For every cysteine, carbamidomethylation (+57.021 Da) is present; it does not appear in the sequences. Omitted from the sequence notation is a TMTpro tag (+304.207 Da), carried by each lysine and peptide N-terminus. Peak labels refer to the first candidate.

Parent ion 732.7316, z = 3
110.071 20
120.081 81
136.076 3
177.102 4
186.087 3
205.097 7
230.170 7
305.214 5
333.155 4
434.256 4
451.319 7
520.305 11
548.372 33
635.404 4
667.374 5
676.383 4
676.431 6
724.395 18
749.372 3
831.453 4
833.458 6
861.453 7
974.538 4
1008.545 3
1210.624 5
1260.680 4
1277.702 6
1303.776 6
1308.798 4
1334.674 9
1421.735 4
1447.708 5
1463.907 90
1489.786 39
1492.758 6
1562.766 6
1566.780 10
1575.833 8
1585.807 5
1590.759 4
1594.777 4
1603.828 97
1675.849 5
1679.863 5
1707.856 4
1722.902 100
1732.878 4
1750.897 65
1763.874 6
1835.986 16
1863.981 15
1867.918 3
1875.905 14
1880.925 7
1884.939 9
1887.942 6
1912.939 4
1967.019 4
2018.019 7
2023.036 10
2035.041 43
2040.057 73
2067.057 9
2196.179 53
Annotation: no assignments
Call: unknown
Precursor neutral mass: 2195.173 Da

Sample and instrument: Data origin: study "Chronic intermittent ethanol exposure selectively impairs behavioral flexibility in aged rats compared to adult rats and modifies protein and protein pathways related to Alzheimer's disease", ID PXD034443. organism=Rattus norvegicus. Recorded for this sample: material: hippocampus; time: young adult (8 weeks old at start); tmt mix: ethanol gavage and water gavage rats; fraction: 23. For digestion, trypsin was used. MS used: Q Exactive HF.